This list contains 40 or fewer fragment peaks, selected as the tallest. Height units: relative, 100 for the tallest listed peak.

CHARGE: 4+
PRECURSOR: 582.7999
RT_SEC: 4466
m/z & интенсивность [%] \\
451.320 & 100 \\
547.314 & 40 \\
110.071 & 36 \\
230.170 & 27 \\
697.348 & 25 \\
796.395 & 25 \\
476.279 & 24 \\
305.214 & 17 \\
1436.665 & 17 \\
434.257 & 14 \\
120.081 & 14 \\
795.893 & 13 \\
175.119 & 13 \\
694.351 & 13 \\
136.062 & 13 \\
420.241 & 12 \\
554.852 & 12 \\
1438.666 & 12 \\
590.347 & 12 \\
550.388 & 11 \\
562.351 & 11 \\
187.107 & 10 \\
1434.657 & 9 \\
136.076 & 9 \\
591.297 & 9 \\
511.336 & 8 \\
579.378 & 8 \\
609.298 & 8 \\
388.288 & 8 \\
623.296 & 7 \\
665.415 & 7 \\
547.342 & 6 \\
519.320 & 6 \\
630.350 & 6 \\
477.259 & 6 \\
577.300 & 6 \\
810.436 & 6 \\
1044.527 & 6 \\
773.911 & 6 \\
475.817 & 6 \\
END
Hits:
  [TMTpro]-GNAM[Oxidation]VEEGHFAAEDVK[TMTpro]	0.90
PTMs: a TMTpro tag on the N-terminus, oxidation on M4 and a TMTpro tag on K16
Elemental formula: C88[13C]14H160N22[15N]4O33S
Precursor error: -0.3 ppm
Bond coverage: 7 of 15
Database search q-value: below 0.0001
Source protein: Spectrin alpha chain, non-erythrocytic 1 (SPTAN1, Q13813)
Location: 847-862
Neutral mass: 2327.170 Da
Fragment ions: [(451.320, "y1"), (547.314, "b3"), (110.071, "imm. H"), (476.279, "b2"), (305.214, "tag ion"), (120.081, "imm. F"), (694.351, "b4"), (550.388, "y2"), (623.296, "b9²⁺"), (665.415, "y3"), (519.320, "a3"), (630.350, "b4-CH4SO"), (1044.527, "b8-CH4SO")]

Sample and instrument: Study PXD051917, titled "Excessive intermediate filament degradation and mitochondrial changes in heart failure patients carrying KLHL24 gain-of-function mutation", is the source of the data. The origin of the sample is Homo sapiens. Enzyme: trypsin. Fragment spectra were generated by HCD and measured on Orbitrap Exploris 480.